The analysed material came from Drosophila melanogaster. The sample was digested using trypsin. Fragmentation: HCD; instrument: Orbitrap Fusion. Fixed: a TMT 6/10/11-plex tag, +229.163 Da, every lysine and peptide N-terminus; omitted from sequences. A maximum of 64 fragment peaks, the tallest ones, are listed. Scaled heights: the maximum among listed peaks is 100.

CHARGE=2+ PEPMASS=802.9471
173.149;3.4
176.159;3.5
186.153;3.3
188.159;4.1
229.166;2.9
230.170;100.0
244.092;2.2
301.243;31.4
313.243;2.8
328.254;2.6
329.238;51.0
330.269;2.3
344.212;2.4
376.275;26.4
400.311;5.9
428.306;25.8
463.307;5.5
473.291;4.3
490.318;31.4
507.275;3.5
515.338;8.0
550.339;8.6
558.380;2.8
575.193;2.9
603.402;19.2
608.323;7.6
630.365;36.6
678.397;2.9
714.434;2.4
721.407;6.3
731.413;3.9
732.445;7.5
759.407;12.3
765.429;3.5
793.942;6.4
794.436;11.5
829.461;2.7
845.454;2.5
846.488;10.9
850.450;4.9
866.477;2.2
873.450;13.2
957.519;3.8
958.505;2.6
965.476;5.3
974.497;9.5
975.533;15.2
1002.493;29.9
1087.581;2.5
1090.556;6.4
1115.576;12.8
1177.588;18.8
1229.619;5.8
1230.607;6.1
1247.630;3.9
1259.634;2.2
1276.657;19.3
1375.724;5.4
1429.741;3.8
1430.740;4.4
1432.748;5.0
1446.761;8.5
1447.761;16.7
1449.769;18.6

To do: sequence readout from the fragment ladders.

The precursor, m/z 802.9471 with charge state 2+, has neutral mass 1603.880 Da.

y ions: C-terminus first, starting mass water plus a proton (19.018):
y1 376.275: +357.257 = K(+229.16)
y2 490.318: +114.043 = N
y3 603.402: +113.084 = L/I
y4 732.445: +129.043 = E
y5 846.488: +114.043 = N
y6 975.533: +129.045 = E
y7 1090.556: +115.023 = D
y8 1177.588: +87.032 = S
y9 1276.657: +99.069 = V
From the last y ion up to MH+: 328.23 = V with the terminal +229.16

b ions in order from the N-terminus, measured from a proton (1.007):
b1 329.238: +328.231 = V with the terminal +229.16
b2 428.306: +99.068 = V
b3 515.338: +87.032 = S
b4 630.365: +115.027 = D
b5 759.407: +129.042 = E
b6 873.450: +114.043 = N
b7 1002.493: +129.043 = E
b8 1115.576: +113.083 = L/I
b9 1229.619: +114.043 = N
From the end of the b ladder to the whole peptide (MH+, less water): 357.26 = K(+229.16)

Record: peptide VVSDENEINK, matched; mass 1603.882 Da, calculated. Caveat: nothing in these steps tells L from I.

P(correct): 0.99
Fragment annotation: 376.28 = y1; 490.32 = y2; 603.40 = y3; 732.45 = y4; 846.49 = y5; 975.53 = y6; 1090.56 = y7; 1177.59 = y8; 1276.66 = y9; 329.24 = b1; 428.31 = b2; 515.34 = b3; 630.37 = b4; 759.41 = b5; 873.45 = b6; 1002.49 = b7; 1115.58 = b8; 1229.62 = b9; 473.29 = y2-NH3; 714.43 = y4-H2O; 829.46 = y5-NH3; 957.52 = y6-H2O; 958.51 = y6-NH3; 1259.63 = y9-NH3; 301.24 = a1; 400.31 = a2; 731.41 = a5; 845.45 = a6; 974.50 = a7; 1087.58 = a8; 793.94 = prec-H2O(2+); 794.44 = prec-NH3(2+); 244.09 = int. EN; 230.17 = tag ion